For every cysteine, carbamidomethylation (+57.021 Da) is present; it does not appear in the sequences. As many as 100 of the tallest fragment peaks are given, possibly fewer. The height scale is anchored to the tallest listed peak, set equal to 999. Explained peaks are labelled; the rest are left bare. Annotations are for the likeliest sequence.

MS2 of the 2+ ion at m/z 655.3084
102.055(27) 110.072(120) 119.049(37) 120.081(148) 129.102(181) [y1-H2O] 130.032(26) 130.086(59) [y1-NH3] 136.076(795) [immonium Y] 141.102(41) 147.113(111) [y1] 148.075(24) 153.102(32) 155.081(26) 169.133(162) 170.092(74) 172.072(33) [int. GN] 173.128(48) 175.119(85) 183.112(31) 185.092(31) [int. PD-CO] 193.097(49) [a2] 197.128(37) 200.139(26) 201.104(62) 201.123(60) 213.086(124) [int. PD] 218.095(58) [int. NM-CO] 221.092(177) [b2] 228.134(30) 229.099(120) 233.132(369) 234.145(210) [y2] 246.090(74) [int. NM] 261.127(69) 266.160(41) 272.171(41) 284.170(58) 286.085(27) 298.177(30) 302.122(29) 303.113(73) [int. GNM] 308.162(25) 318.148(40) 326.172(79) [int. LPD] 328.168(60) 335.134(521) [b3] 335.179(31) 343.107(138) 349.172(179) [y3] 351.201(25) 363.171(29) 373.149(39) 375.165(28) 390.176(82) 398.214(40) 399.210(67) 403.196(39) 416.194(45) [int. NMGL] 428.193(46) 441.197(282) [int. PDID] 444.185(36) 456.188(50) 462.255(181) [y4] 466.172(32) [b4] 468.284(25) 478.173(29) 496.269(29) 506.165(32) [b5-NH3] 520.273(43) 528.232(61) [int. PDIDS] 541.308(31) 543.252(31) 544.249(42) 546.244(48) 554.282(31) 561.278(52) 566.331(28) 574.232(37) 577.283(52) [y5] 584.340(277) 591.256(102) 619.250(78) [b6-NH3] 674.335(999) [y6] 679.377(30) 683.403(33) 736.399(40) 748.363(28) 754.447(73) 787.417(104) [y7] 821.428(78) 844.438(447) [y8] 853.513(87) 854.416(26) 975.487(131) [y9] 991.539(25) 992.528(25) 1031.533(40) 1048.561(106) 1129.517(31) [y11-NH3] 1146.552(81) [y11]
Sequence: YGNMGLPDIDSK
Conf.: near certain, 99%
Mods: none
Calculated monoisotopic mass: 1308.6020 Da
Bonds covered: 11 of 11
Taxon: Mus musculus
Order not shown by the fragments: none

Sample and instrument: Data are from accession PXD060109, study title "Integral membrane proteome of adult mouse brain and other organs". organism=Mus musculus. Sample details: genotype: wild type; material: spleen; extract: integral membrane fraction (carbonate-extracted); time: adult. Digestion: trypsin.